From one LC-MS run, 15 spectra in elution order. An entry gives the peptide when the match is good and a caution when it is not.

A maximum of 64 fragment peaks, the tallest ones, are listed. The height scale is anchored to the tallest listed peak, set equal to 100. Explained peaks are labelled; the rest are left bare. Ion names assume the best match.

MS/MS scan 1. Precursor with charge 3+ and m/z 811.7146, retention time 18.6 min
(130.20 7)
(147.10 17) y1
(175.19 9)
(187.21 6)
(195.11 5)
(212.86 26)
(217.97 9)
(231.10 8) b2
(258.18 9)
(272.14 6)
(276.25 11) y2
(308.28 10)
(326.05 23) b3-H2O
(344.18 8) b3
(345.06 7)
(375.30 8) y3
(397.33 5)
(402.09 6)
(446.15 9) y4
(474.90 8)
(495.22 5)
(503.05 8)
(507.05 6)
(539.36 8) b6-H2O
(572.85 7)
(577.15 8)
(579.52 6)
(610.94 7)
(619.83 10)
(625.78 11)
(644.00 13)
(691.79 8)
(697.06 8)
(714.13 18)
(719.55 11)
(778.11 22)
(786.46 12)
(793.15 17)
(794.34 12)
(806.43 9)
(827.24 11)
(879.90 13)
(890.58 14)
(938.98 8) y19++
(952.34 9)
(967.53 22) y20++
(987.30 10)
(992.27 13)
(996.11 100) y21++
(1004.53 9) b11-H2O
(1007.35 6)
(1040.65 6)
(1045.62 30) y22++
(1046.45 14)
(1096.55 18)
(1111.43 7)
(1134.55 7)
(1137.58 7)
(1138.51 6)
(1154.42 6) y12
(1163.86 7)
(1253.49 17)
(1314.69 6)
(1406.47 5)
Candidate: ETLVGGSSGFSKEN[Deamidated]GSTSSSSAVEK (70%)

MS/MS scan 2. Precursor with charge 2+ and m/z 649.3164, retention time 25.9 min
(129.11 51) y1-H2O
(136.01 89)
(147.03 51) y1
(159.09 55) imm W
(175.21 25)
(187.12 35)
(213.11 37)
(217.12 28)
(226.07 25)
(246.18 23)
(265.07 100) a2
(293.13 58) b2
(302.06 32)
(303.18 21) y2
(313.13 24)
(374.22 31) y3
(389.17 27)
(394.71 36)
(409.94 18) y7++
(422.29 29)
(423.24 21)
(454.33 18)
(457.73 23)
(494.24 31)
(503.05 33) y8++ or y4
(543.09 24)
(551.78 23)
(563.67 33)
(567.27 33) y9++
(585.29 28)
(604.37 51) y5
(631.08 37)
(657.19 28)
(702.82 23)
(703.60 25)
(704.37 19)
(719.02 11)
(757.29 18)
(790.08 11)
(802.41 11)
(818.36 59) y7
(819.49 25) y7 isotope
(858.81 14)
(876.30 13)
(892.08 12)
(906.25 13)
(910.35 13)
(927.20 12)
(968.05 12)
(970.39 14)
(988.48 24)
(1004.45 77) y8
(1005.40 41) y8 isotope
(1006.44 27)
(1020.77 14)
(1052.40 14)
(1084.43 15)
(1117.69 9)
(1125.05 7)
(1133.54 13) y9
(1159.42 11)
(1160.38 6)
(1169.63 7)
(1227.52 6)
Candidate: YEWDVTEARK at M+1 (99%)

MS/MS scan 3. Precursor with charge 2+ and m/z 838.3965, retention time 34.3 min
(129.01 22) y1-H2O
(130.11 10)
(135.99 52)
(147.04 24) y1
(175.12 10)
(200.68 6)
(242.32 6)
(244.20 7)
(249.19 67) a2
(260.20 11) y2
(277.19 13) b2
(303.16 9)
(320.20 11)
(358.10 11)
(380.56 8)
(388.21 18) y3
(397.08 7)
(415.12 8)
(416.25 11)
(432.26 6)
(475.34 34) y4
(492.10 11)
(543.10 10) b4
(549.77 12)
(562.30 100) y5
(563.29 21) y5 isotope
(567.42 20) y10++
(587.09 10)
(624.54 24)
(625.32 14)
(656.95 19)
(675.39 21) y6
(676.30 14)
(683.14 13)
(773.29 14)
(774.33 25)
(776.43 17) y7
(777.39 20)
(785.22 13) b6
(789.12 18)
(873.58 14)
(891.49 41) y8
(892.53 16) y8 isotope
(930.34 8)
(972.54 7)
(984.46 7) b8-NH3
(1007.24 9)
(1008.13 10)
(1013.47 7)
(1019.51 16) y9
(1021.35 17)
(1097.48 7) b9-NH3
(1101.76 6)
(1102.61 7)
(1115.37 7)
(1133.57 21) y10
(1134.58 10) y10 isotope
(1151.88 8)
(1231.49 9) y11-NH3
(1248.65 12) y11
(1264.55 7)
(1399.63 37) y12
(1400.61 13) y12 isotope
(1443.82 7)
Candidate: YIC[Trioxidation]DNQDTISSKLK (90%)

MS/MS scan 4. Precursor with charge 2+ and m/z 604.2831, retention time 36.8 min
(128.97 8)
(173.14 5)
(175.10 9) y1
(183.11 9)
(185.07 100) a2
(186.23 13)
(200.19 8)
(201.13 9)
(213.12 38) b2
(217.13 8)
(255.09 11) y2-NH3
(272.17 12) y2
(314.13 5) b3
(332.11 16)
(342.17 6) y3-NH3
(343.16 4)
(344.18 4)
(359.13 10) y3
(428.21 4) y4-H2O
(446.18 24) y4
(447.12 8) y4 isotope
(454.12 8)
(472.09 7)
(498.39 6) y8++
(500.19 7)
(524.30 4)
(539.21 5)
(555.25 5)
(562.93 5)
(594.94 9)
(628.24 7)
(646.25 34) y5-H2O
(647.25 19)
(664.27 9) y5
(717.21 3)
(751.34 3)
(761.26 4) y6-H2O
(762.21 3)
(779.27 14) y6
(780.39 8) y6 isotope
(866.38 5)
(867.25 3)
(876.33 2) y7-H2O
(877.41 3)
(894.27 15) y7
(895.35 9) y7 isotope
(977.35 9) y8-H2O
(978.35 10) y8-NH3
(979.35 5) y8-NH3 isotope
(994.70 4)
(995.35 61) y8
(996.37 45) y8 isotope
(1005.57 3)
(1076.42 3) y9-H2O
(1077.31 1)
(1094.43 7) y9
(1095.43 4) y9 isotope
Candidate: LVTDDW[Dioxidation]SSPR (90%)

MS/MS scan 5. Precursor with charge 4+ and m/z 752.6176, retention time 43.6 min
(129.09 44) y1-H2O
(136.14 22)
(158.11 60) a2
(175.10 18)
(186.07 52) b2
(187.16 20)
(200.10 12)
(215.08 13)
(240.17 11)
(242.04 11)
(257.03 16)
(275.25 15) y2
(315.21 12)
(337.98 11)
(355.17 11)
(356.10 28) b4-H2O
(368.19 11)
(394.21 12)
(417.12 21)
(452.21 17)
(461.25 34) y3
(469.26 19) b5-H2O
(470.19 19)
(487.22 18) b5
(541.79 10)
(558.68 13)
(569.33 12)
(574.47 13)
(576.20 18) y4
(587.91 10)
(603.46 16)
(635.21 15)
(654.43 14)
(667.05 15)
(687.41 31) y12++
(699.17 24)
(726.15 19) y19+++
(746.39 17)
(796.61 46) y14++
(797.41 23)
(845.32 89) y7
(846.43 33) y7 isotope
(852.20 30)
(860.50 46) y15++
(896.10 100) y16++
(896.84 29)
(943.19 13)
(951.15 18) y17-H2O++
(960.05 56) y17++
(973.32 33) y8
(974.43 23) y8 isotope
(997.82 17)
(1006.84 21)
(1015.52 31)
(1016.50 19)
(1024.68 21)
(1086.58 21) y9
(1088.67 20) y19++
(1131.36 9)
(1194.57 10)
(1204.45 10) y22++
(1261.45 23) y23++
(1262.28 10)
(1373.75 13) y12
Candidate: NASTINSGSQ[Deamidated]QQAQSMSSIIKPGDDWKK (40%) / NASTIN[Deamidated]SGSQQQAQSMSSIIKPGDDWKK (30%) / NASTINSGSQQ[Deamidated]QAQSMSSIIKPGDDWKK (10%) / NASTINSGSQQQ[Deamidated]AQSMSSIIKPGDDWKK (5%)
These differ only in where the modification sits.

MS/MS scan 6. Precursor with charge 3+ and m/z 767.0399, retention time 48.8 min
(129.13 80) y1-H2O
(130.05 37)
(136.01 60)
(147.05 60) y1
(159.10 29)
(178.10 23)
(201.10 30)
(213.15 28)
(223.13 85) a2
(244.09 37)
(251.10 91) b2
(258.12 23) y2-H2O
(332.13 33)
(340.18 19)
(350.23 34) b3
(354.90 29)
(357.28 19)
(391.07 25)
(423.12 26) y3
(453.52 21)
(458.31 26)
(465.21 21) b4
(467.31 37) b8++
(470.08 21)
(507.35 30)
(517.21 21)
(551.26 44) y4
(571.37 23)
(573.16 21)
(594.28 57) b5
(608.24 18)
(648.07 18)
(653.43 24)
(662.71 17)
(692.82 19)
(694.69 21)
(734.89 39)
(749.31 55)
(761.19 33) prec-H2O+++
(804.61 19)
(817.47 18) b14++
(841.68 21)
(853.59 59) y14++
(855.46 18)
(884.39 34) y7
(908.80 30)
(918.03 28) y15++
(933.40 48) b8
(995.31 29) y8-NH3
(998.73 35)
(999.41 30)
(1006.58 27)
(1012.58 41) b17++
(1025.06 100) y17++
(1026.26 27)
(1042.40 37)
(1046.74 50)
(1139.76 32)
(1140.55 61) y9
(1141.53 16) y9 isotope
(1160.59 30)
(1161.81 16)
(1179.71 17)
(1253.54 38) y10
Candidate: HLVDEPQNLIKQN[Deamidated]CDQFEK (80%) / HLVDEPQNLIKQ[Deamidated]NCDQFEK (10%)
These differ only in where the modification sits.

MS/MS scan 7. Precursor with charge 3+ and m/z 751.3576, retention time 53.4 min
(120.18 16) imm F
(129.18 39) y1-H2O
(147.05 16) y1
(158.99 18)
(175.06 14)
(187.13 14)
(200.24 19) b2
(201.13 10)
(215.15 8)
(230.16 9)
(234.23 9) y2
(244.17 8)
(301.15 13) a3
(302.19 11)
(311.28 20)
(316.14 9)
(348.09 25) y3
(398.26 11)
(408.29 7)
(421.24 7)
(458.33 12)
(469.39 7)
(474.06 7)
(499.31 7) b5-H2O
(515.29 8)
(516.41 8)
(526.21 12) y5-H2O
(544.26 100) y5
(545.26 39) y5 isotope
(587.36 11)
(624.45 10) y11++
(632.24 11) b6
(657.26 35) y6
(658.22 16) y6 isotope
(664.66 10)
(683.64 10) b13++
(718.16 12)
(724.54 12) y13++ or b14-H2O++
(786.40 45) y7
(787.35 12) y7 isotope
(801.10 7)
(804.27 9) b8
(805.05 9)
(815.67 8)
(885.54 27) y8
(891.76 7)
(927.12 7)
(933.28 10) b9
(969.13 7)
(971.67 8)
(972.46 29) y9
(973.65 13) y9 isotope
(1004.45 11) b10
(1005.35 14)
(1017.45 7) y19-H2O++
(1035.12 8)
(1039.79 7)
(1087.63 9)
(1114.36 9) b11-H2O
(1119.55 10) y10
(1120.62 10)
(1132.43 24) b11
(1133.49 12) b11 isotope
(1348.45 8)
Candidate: AKEGMDGDEAQFSVEIPVNSK at M+1 (99%)

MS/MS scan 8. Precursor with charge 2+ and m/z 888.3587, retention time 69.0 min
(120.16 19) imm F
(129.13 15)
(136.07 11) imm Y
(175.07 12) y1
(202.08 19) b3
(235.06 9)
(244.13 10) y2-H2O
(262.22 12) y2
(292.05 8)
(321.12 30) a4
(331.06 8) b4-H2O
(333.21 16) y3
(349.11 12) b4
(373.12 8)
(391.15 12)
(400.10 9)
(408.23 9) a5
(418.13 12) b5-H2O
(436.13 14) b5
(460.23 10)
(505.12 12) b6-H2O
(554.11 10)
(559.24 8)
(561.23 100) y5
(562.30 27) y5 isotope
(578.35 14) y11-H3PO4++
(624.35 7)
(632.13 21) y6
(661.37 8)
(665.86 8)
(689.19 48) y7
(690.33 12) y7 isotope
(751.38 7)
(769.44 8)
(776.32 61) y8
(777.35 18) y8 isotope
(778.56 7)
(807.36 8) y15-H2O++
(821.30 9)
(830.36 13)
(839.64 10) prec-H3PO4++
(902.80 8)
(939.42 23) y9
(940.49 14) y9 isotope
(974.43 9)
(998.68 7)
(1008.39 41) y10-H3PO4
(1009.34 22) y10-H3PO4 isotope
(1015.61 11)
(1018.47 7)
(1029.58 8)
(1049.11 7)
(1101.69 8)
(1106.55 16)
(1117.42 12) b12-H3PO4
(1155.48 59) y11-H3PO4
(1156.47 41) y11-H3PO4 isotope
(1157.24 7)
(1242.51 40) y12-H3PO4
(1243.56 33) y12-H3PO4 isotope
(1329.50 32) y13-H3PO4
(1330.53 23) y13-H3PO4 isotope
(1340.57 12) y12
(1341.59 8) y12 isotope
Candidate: SGGFSSFS[Phospho]YSGAPMASR (98%)

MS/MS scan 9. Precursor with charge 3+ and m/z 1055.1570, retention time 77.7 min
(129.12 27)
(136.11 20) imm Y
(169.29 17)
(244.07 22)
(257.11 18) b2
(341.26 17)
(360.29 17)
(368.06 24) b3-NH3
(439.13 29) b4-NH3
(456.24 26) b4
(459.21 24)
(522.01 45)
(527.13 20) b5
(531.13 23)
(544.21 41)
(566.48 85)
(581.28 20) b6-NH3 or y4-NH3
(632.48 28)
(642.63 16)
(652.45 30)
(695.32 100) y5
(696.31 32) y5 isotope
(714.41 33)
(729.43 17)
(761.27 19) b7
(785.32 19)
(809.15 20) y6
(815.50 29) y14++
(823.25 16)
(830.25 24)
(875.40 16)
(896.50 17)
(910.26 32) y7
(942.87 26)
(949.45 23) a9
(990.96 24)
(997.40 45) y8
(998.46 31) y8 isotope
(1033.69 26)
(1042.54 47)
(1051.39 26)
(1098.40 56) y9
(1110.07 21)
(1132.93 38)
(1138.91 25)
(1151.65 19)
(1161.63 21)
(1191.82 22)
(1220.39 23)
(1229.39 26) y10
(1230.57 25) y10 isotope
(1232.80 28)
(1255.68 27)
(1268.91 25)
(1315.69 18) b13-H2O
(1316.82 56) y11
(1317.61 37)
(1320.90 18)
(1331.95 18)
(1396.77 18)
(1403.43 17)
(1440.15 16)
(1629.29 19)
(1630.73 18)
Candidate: QQQAAAYDTTALASLGQQSMTSTNPMYER at M+1 (90%)

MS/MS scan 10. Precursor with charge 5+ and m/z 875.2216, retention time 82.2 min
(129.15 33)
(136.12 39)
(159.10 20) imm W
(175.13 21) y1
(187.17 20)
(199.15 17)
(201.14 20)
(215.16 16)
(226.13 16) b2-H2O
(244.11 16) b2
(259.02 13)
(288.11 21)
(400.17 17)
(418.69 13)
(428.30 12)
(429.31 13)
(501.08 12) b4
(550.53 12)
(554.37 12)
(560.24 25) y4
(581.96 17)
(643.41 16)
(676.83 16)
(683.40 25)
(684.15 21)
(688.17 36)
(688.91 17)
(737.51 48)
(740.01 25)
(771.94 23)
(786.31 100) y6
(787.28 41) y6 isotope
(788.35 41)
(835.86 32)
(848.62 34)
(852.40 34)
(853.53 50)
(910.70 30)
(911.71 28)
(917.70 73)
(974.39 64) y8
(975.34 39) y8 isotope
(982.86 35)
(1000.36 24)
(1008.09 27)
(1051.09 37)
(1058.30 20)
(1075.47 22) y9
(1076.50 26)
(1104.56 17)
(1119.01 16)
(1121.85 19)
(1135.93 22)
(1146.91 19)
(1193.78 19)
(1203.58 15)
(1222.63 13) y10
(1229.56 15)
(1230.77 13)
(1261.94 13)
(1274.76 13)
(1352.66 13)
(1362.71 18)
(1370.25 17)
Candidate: KDKERPEISPPSDFEHTIHVGFDSITGEFTGMPEQWAR at M+1 (90%)

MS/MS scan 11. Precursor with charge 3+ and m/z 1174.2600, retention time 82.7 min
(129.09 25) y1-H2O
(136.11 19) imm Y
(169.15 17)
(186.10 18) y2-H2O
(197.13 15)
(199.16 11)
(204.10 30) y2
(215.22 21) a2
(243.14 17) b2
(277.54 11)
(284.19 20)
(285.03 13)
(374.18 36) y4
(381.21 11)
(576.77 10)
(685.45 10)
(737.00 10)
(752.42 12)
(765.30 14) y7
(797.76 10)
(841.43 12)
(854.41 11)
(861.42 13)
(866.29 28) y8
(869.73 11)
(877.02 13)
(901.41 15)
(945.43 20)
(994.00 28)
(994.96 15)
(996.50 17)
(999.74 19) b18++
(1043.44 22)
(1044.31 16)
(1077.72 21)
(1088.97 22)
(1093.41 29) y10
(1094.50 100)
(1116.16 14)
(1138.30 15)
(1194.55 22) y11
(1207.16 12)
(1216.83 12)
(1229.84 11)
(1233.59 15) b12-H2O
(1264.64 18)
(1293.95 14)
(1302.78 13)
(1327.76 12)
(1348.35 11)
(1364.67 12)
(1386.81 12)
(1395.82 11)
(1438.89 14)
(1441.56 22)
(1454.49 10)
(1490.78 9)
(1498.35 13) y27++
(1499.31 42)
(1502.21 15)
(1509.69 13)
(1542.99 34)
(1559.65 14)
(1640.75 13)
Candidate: Q[Deamidated]LPVSPQNTVSVRCDEDKMVVTVQTDLYGIGK (85%)

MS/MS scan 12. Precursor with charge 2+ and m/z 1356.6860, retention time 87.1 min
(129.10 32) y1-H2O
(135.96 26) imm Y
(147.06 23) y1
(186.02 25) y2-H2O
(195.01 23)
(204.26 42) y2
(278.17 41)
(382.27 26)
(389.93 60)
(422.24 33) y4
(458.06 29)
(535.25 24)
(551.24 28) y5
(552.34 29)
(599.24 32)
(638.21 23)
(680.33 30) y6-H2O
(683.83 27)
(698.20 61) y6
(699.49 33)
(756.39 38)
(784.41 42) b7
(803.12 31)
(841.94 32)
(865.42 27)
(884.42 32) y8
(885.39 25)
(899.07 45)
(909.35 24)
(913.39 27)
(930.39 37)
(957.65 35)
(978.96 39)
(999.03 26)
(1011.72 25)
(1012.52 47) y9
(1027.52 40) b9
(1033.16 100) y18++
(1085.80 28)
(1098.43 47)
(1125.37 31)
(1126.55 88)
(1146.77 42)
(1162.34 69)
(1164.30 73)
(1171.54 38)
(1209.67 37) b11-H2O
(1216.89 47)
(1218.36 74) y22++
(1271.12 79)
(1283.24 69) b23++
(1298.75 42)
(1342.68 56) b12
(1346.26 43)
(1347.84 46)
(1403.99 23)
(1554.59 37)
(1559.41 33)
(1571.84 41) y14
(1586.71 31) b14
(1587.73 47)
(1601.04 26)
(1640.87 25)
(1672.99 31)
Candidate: IYIASVHQDLSDEDIKSVFEAFGK at M+1 (99%)

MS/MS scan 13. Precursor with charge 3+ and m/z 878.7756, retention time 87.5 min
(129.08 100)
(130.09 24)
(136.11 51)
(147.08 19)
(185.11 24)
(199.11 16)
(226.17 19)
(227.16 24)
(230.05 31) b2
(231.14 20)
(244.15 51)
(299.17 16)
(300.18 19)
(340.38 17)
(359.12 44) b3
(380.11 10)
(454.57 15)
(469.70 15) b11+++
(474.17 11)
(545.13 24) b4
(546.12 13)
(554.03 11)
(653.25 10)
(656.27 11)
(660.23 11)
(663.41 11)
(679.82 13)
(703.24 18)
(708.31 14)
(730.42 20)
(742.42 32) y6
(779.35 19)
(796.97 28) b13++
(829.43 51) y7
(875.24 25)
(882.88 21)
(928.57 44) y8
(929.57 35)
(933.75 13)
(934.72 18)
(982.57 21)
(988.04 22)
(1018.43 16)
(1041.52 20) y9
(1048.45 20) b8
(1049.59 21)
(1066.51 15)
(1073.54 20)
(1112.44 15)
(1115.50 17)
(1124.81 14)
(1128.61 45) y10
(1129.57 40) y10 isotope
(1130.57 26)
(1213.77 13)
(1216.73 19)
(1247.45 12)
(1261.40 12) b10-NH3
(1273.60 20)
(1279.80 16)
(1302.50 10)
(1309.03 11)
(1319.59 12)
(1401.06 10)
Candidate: NDEWIKFDDDKVSIVSPEDILR at M+1 (99%)

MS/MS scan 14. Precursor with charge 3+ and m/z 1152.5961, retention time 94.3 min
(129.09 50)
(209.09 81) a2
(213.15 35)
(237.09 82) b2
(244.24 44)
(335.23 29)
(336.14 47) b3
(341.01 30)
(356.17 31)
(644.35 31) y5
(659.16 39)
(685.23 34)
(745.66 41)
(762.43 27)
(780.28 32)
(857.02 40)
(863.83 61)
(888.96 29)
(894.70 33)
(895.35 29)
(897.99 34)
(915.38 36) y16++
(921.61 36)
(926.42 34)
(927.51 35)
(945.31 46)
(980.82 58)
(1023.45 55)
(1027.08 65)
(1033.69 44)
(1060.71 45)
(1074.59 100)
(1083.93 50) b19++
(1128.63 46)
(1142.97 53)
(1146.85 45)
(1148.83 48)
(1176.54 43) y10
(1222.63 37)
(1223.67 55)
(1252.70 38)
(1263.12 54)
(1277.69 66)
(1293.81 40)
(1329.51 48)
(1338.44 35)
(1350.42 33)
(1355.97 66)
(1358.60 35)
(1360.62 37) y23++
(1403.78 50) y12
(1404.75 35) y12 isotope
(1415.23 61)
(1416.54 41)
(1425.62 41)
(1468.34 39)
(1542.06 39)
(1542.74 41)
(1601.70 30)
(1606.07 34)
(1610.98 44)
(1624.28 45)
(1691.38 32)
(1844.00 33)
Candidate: HVVLGTQQFKPNEFANQINLSMENAWGILR at M+1 (55%)

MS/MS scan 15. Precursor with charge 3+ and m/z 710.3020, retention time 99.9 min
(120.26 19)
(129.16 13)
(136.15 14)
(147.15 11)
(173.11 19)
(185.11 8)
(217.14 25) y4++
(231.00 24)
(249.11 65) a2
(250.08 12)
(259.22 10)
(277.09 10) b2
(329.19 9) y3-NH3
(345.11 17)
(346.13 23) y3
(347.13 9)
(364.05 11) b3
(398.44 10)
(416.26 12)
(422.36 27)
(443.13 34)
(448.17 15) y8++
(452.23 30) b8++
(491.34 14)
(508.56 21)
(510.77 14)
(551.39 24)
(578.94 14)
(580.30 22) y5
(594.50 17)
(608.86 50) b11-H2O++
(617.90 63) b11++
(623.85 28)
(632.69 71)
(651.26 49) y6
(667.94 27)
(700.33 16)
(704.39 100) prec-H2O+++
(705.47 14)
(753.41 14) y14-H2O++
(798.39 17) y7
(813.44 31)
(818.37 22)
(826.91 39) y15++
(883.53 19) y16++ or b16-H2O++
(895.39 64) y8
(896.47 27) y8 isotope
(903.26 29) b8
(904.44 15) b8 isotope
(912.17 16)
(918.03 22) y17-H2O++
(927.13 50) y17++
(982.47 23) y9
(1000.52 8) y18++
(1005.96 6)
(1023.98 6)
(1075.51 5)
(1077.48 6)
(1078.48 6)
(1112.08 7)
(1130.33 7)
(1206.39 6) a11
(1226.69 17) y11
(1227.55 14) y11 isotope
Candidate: EFSIESGDPFSPFAFSNGR and a calcium ion in place of two protons (+37.947 Da), position not fixed by the fragments (90%)

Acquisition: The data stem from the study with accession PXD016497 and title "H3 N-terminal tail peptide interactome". Taxon: Xenopus laevis. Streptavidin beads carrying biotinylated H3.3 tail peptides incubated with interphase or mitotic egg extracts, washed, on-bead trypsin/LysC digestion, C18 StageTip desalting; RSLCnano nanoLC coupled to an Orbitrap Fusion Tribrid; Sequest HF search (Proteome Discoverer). Experimental condition: material: egg extract; extract: biotinylated H3.3 N-terminal tail peptide pull-down, streptavidin beads. The proteins underwent trypsin digestion. Fragment ions were generated by HCD. The fragment scans are low resolution (about ±0.5 m/z).